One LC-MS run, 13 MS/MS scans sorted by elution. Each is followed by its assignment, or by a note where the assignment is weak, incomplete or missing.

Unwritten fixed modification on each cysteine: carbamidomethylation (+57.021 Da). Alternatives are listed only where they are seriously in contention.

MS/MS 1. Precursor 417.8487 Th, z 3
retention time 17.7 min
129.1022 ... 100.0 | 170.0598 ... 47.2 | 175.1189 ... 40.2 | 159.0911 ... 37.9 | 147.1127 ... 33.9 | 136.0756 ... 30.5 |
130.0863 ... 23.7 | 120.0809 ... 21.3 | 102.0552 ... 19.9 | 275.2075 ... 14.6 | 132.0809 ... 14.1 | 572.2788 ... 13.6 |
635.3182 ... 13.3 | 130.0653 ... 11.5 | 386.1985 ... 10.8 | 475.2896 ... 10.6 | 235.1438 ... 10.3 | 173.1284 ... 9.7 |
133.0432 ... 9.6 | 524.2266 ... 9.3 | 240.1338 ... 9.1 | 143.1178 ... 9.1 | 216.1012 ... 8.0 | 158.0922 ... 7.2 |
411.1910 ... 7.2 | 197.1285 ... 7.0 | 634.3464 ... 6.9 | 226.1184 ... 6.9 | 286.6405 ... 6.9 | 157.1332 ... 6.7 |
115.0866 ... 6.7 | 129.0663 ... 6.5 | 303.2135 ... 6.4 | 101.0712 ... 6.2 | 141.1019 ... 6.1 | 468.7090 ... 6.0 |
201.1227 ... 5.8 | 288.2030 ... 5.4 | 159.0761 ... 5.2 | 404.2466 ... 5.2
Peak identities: 102.0552 imm(E); 129.1022 y1-H2O; 130.0863 y1-NH3; 133.0432 imm(C(cam)); 147.1127 y1; 159.0911 imm(W); 275.2075 y2; 404.2466 y3; 411.1910 y7++; 468.7090 y8++; 475.2896 y4; 524.2266 y9-H2O++; 635.3182 y5
Ranked matches:
1) WEN[Deamidated]GECAQ[Deamidated]KK, 98%
Mods: deamidation on N3 and deamidation on Q8; Formula: C52H78N14O20S; Residues the ladder does not order: W1-E2, G4-E5

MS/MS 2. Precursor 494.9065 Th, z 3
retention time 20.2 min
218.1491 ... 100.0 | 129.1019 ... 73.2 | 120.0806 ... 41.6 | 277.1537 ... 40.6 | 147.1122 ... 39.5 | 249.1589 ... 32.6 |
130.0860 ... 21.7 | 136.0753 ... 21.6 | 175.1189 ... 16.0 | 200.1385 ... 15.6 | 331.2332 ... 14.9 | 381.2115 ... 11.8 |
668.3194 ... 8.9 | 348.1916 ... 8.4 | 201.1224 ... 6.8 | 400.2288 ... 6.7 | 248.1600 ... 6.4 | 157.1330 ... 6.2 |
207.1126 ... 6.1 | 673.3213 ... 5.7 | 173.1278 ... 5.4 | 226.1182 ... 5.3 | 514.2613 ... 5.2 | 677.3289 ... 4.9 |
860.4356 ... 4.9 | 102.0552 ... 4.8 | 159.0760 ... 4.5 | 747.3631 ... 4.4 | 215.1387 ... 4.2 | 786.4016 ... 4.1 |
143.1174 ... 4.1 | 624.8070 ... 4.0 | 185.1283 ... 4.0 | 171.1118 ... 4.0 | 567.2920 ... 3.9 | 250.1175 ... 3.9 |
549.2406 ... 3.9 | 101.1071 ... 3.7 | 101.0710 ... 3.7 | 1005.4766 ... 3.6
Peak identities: 101.1071 imm(K); 102.0552 imm(E); 120.0806 imm(F); 129.1019 y1-H2O; 130.0860 y1-NH3; 147.1122 y1; 207.1126 a2; 248.1600 y2; 381.2115 y6++; 514.2613 int. EDLR; 567.2920 y9++; 624.8070 y10++; 668.3194 y11++; 1005.4766 y8
Ranked matches:
1) FSN[Deamidated]KEDLRDETK, 99%
Mods: deamidation on N3; Formula: C62H99N17O25; Residues the ladder does not order: E5-D6, L7-E10

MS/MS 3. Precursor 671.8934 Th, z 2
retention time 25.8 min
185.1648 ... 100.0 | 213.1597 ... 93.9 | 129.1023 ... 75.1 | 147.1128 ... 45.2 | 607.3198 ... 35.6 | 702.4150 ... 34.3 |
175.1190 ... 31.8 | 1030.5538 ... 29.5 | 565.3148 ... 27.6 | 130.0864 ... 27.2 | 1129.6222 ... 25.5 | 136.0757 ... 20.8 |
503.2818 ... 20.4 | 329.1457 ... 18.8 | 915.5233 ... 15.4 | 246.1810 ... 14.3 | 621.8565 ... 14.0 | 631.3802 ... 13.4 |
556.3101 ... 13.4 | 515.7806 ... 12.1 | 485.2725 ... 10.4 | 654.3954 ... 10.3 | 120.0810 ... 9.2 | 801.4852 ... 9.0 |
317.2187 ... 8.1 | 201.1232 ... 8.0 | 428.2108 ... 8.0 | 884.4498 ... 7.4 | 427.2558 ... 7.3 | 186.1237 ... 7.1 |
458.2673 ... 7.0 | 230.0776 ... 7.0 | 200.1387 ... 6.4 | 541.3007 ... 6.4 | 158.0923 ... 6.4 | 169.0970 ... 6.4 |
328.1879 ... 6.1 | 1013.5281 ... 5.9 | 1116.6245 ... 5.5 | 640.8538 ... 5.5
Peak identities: 129.1023 y1-H2O; 130.0864 y1-NH3; 147.1128 y1; 185.1648 a2; 186.1237 int. KG; 200.1387 int. AK; 213.1597 b2; 230.0776 int. DN; 246.1810 y2; 317.2187 y3; 328.1879 int. LVD; 329.1457 int. VDN; 427.2558 b4; 458.2673 y9++; 485.2725 y5-H2O; 503.2818 y5; 515.7806 y10++; 541.3007 b5; 556.3101 y11-H2O++; 565.3148 y11++; 621.8565 y12++; 631.3802 y6; 702.4150 y7; 801.4852 y8; 915.5233 y9; 1013.5281 y10-NH3; 1030.5538 y10; 1129.6222 y11
Ranked matches:
1) VLVDNVAKGEAVK selected as M+1, 99%
Mods: none; Formula: C59H104N16O19; Residues the ladder does not order: G9-E10

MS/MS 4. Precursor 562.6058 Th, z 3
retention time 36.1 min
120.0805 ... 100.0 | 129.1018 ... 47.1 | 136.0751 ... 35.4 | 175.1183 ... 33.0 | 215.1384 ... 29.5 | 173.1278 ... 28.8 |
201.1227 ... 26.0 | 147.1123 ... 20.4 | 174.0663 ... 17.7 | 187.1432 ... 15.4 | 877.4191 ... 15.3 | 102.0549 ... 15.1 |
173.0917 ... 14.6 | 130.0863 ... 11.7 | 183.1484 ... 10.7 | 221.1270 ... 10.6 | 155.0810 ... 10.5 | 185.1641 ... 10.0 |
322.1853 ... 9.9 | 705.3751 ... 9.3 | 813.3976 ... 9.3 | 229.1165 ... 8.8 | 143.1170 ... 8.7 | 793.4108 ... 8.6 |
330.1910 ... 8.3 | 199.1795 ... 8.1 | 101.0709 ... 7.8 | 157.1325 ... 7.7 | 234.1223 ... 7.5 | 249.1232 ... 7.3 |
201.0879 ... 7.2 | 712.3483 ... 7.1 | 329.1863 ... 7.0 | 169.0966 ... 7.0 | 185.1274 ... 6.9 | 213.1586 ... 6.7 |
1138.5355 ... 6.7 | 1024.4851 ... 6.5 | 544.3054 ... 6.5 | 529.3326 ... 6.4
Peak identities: 102.0549 a1; 120.0805 imm(F); 129.1018 y1-H2O; 130.0863 y1-NH3; 147.1123 y1; 173.0917 a2; 201.0879 b2; 705.3751 y6; 877.4191 y8; 1024.4851 y9; 1138.5355 y10
Ranked matches:
1) EAFTVNFGDTEEAKK, 90%
Mods: none; Formula: C74H112N18O27; Termini: one end was not made by the enzyme; Residues the ladder does not order: E1-A2, F3-V5, G8-D9, T10-K14

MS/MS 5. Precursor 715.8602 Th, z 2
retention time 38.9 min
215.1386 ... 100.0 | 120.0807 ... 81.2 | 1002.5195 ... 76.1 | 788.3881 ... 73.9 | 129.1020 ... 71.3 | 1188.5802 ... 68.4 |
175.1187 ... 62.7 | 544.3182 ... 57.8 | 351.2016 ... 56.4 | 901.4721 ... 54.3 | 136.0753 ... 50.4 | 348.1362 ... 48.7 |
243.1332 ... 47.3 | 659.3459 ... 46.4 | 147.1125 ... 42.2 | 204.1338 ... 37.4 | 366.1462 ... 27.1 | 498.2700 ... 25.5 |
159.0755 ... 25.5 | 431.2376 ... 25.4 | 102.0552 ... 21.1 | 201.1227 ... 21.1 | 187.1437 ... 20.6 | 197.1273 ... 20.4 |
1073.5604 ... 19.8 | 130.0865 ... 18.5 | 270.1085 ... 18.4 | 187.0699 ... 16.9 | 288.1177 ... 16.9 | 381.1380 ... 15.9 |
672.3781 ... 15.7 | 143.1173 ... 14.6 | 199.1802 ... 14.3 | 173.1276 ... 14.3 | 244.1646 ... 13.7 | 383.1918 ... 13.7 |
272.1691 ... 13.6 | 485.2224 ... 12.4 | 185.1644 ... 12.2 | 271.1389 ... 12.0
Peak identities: 102.0552 imm(E); 159.0755 int. N[Deamidated]A-CO; 175.1187 y1; 187.0699 int. N[Deamidated]A; 215.1386 a2; 243.1332 b2; 270.1085 int. N[Deamidated]AT-H2O; 288.1177 int. N[Deamidated]AT; 431.2376 y4; 544.3182 y5; 659.3459 y6; 788.3881 y7; 901.4721 y8; 1002.5195 y9; 1073.5604 y10; 1188.5802 y11
Ranked matches:
1) LEN[Deamidated]ATLEDLGQAR, 99%
Mods: deamidation on N3; Formula: C59H99N17O24; Residues the ladder does not order: L1-E2, G10-A12

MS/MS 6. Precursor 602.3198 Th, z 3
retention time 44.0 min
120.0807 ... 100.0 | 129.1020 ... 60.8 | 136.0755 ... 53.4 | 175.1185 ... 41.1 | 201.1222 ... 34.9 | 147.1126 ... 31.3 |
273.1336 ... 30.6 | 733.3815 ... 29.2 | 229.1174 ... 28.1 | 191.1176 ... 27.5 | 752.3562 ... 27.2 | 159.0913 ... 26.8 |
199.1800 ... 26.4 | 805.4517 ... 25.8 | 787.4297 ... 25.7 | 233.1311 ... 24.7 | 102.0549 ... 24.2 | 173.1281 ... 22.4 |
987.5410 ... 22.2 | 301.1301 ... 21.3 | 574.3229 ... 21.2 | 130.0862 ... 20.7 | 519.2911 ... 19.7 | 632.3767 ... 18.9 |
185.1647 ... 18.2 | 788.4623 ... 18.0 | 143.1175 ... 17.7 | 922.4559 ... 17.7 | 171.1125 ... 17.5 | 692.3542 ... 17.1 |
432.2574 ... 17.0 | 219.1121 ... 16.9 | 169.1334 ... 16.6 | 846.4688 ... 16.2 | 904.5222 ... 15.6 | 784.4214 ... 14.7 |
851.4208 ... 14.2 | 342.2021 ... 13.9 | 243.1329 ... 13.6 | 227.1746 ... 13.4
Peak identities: 102.0549 imm(E); 129.1020 y1-H2O; 130.0862 y1-NH3; 147.1126 y1; 233.1311 a2; 432.2574 y3; 733.3815 y6; 846.4688 y7
Ranked matches:
1) M[Oxidation]IDIIVEQLSVDREK selected as M+1, 50%
2) M[Oxidation]IDIIVEQ[Deamidated]LSVDREK, 10%
3) another sequence or form, 40%

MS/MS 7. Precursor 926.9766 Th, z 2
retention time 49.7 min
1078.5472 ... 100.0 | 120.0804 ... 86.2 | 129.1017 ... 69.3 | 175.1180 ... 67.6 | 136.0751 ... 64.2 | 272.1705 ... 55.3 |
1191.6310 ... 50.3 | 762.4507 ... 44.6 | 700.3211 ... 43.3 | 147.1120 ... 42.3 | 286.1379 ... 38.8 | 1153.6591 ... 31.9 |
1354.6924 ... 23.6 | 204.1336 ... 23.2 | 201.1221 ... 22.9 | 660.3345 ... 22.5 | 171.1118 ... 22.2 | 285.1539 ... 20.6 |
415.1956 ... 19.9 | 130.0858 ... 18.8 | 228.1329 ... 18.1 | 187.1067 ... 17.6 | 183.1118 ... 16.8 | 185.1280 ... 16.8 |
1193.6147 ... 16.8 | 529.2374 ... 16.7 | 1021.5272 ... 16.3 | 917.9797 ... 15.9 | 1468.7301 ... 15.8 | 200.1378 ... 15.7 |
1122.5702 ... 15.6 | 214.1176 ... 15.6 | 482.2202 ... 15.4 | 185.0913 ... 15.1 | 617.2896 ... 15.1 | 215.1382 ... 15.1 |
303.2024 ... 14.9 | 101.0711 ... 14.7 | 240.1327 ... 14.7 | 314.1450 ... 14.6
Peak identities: 136.0751 imm(Y); 171.1118 b2; 175.1180 y1; 214.1176 int. VN; 215.1382 int. IT; 272.1705 y2; 286.1379 b3; 482.2202 b5-NH3; 762.4507 y6; 1021.5272 y9; 1078.5472 y10; 1191.6310 y11; 1354.6924 y12; 1468.7301 y13
Ranked matches:
1) IGN[Deamidated]VNYLGSGDYITIPR, 98%
Mods: deamidation on N3; Formula: C83H129N21O27; Residues the ladder does not order: I1-G2, S9-D11, Y12-I15

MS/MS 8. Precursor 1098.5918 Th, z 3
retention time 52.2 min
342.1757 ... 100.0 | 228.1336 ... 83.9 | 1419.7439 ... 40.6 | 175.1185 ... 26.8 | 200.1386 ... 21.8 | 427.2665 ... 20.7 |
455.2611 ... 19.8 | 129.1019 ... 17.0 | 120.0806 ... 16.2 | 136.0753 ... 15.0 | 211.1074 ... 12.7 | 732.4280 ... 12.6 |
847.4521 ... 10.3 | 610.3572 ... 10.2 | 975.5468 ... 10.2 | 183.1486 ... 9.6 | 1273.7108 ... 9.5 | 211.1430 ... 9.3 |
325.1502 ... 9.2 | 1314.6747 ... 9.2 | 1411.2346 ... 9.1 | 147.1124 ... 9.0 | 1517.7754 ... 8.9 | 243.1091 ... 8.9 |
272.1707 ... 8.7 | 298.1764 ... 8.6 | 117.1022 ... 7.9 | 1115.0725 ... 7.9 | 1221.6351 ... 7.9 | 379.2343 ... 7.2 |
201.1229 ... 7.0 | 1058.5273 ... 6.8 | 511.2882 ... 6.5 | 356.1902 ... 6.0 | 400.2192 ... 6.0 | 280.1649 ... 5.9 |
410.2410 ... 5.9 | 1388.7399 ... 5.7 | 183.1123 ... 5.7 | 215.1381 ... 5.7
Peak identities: 175.1185 y1; 183.1123 int. IS-H2O; 183.1486 int. IP-CO; 200.1386 a2; 201.1229 int. IS; 211.1074 b2-NH3; 211.1430 int. IP; 228.1336 b2; 243.1091 int. QN; 280.1649 int. PIS-H2O; 298.1764 int. PIS; 325.1502 b3-NH3; 342.1757 b3; 356.1902 int. QNI; 400.2192 int. SVNV; 427.2665 a4; 455.2611 b4; 511.2882 int. PISVN; 610.3572 int. PISVNV; 732.4280 y6; 847.4521 y7; 975.5468 y8; 1058.5273 y18++; 1115.0725 y19++; 1221.6351 y21++; 1273.7108 y11; 1314.6747 y23++; 1388.7399 y12; 1411.2346 y25-NH3++; 1419.7439 y25++; 1517.7754 y13
Ranked matches:
1) VQNIPISVNVLNDQQIEDANIKDTTELIR selected as M+1, 99%
Mods: none; Formula: C141H238N40O50; Residues the ladder does not order: V1-Q2, P5-I6, S7-V8, N9-V10, N12-I16, A19-I21, T24-I28

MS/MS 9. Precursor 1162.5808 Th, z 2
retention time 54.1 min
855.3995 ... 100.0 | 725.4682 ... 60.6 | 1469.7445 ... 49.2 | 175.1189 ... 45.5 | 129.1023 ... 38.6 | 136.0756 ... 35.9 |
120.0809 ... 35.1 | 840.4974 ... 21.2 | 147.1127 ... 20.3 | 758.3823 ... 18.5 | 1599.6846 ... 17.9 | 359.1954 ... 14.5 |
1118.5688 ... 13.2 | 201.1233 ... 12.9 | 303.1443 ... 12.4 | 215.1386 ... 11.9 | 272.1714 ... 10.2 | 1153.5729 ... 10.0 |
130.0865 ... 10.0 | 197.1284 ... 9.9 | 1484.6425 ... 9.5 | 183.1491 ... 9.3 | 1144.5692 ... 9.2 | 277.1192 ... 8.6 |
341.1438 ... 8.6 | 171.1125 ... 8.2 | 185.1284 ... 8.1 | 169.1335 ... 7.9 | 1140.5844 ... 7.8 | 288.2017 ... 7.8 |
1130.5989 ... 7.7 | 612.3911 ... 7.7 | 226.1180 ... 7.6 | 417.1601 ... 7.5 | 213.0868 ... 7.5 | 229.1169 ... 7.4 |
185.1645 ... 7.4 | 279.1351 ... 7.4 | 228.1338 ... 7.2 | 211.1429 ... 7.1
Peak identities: 120.0809 imm(F); 136.0756 imm(Y); 169.1335 int. PV-CO; 171.1125 int. VA; 175.1189 y1; 183.1491 int. LP-CO; 197.1284 int. PV; 201.1233 int. VT; 211.1429 int. LP; 228.1338 int. VAG; 229.1169 int. DL; 288.2017 y2; 303.1443 b2-NH3; 612.3911 y6; 725.4682 y7; 840.4974 y8; 855.3995 b7; 1118.5688 y10; 1153.5729 precursor-H2O++; 1469.7445 y13; 1484.6425 b12; 1599.6846 b13
Ranked matches:
1) YRVTYGN[Deamidated]GFFYDDLPVAGLR, 90%
Mods: deamidation on N7; Formula: C109H154N26O31; Residues the ladder does not order: Y1-N7, G8-F10, Y11-D12, P15-G18

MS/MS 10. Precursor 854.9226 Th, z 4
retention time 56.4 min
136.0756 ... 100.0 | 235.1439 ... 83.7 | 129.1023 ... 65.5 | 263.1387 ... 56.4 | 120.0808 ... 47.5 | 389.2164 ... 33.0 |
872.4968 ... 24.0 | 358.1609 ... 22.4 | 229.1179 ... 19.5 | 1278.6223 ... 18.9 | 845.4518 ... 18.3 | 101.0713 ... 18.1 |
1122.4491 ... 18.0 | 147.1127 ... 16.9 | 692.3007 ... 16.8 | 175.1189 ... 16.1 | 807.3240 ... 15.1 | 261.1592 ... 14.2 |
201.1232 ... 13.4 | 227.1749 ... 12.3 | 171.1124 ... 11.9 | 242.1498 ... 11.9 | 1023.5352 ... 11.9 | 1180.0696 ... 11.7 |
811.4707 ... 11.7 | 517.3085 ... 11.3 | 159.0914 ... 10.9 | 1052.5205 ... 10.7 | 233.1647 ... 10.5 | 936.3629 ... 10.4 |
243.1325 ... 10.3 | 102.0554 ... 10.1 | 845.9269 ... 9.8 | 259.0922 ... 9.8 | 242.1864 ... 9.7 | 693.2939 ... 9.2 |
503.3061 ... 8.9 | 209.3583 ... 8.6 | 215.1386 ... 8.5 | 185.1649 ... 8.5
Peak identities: 101.0713 imm(Q); 102.0554 imm(E); 129.1023 y1-H2O; 136.0756 imm(Y); 147.1127 y1; 159.0914 imm(W); 201.1232 int. VE-CO; 215.1386 int. EL-CO; 227.1749 int. IL; 229.1179 int. VE; 235.1439 a2; 242.1498 int. LQ; 242.1864 int. LK; 243.1325 int. EL; 259.0922 int. EE; 263.1387 b2; 358.1609 int. VEE; 692.3007 y6; 807.3240 y7; 936.3629 y8; 1122.4491 y9; 1278.6223 y22++
Ranked matches:
1) VYVEELKPTPEGDLEILLQKWEN[Deamidated]GECAQK, 85%
2) another sequence or form, 15%
Mods: deamidation on N23; Formula: C152H238N36O51S; Residues the ladder does not order: V1-Y2, V3-K7, P8-K20, G24-Q28

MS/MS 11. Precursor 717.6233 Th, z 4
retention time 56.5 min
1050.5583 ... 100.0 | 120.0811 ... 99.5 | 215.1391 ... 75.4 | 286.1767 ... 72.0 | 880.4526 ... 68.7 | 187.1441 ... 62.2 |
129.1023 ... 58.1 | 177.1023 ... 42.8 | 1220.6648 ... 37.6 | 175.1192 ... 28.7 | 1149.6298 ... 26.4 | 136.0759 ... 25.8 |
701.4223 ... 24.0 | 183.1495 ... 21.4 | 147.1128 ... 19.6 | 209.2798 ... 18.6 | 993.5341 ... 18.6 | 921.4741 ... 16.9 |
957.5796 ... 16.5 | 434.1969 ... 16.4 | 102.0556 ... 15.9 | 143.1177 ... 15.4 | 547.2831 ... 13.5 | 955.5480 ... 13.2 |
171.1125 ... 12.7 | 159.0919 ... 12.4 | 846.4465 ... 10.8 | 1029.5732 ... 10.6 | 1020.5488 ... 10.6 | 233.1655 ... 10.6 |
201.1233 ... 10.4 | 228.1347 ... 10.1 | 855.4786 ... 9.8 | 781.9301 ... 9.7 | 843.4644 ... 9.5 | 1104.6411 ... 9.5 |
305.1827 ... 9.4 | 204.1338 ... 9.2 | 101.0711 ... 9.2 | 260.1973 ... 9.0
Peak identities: 102.0556 imm(E); 120.0811 imm(F); 129.1023 y1-H2O; 147.1128 y1; 177.1023 a2; 201.1233 y4-NH3++; 204.1338 y2; 305.1827 y3; 701.4223 y7; 781.9301 y15++; 846.4465 y16++; 957.5796 y10; 1104.6411 y11
Ranked matches:
1) GFPIKEDFLEQ[Deamidated]SEQ[Deamidated]LFGAKPVSLTGK, 70%
2) GFPIKEDFLEQSEQ[Deamidated]LFGAKPVSLTGK selected as M+1, 10%
3) another sequence or form, 20%

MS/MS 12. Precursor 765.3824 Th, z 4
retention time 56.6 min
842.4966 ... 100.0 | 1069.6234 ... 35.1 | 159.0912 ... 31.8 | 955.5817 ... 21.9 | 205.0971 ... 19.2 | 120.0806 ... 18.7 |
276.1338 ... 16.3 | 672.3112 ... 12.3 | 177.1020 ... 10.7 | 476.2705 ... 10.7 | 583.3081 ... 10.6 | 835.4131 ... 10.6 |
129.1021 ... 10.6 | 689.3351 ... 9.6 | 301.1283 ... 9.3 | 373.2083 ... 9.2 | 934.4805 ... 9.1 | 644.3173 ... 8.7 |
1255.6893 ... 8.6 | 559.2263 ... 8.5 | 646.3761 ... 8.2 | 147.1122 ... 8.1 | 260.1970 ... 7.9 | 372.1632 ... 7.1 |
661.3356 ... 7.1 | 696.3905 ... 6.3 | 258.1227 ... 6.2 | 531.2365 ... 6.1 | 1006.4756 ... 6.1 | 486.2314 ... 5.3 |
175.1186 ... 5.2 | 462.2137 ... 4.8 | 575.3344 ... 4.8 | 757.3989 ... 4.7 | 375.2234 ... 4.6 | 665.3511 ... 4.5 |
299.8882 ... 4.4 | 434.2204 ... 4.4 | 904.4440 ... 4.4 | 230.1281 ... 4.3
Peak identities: 120.0806 imm(F); 129.1021 y1-H2O; 147.1122 y1; 373.2083 y3; 661.3356 b5; 835.4131 y7; 904.4440 b15++; 934.4805 y8; 1006.4756 b17++
Ranked matches:
1) FRIEDGFSLKEQLQ[Deamidated]DM[Oxidation]GLVDLFSPEK, 40%
2) FRIEDGFSLKEQ[Deamidated]LQDM[Oxidation]GLVDLFSPEK, 40%
3) another sequence or form, 20%

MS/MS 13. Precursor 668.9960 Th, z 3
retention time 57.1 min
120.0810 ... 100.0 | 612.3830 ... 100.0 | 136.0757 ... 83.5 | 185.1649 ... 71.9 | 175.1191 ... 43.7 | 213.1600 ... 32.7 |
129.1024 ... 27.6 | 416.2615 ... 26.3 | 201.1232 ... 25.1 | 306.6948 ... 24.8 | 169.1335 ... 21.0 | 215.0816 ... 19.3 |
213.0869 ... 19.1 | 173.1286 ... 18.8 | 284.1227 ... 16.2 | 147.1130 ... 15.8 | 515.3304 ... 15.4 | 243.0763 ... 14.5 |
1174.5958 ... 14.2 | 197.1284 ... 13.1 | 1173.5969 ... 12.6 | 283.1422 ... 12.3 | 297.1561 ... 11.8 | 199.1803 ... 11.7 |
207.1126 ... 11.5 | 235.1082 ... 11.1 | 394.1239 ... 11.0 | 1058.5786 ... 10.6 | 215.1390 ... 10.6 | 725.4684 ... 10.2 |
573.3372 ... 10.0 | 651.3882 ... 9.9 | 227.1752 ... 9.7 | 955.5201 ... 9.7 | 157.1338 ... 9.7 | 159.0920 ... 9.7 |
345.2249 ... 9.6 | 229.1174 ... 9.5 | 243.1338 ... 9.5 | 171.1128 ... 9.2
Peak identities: 120.0810 imm(F); 136.0757 imm(Y); 169.1335 int. PV-CO; 171.1128 int. VA; 173.1286 a2; 175.1191 y1; 197.1284 int. PV; 201.1232 b2; 229.1174 int. DL; 306.6948 y6++; 345.2249 y3; 394.1239 int. YDD; 416.2615 y4; 515.3304 y5; 612.3830 y6; 725.4684 y7; 955.5201 y9
Ranked matches:
1) VTYGN[Deamidated]GFFYDDLPVAGLR, 85%
2) another sequence or form, 15%
Mods: deamidation on N5; Formula: C94H133N21O28; Residues the ladder does not order: V1-T2, Y3-Y9, G16-L17

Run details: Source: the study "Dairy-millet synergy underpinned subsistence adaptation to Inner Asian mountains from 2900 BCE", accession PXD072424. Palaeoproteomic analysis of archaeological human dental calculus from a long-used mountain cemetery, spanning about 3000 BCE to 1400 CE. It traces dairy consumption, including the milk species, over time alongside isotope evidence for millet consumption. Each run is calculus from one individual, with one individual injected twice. Conditions of this sample: organism: Homo sapiens; material: dental calculus; extract: EDTA demineralization, FASP tryptic digest. The enzyme used for digestion was trypsin. Instrument = Q Exactive HF.